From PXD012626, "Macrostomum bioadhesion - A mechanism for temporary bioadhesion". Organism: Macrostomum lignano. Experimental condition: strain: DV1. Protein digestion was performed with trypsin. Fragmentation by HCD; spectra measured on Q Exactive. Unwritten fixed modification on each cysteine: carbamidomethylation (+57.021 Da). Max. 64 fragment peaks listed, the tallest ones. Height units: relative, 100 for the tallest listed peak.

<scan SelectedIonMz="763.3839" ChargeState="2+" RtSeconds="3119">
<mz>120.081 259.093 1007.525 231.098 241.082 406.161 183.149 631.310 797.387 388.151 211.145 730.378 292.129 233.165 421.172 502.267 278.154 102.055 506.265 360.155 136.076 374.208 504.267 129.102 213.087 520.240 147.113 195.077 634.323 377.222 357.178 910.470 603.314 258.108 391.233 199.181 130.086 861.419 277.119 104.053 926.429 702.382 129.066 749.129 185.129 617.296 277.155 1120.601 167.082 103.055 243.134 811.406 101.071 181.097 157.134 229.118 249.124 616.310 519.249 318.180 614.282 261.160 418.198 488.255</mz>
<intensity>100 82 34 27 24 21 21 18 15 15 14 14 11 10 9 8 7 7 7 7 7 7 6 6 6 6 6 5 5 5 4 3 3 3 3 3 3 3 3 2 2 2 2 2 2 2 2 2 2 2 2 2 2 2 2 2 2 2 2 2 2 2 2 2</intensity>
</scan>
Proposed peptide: EEFLPIYQEVMK [secure]
Modified residues: none; Calculated mass: 1524.7534 Da; Precursor error: -0.1 ppm; Explained intensity: 90%; Bond coverage: 10 of 11; Neutral mass: 1524.753 Da; Cleavage: one end was not made by the enzyme; Stretches of unproven order: none
Annotation: {"101.071": "Imm-Q", "102.055": "a1", "104.053": "Imm-M", "120.081": "Imm-F", "129.102": "y1-H2O", "130.086": "y1-NH3", "136.076": "Imm-Y", "147.113": "y1", "183.149": "int LP-CO", "211.145": "int LP", "229.118": "int EV", "231.098": "a2", "233.165": "int FL-CO", "241.082": "b2-H2O", "249.124": "int EF-CO", "258.108": "int QE", "259.093": "b2", "261.160": "int FL", "277.119": "int EF", "277.155": "int IY", "278.154": "y2", "292.129": "int YQ", "357.178": "int QEV", "374.208": "int PIY", "377.222": "y3", "388.151": "b3-H2O", "406.161": "b3", "421.172": "int YQE", "488.255": "y4-H2O", "502.267": "int PIYQ", "504.267": "y8²⁺", "506.265": "y4", "519.249": "b4", "520.240": "int YQEV", "616.310": "y5-H2O", "617.296": "y5-NH3", "631.310": "int PIYQE", "634.323": "y5", "730.378": "int PIYQEV", "797.387": "y6", "910.470": "y7", "1007.525": "y8", "1120.601": "y9"}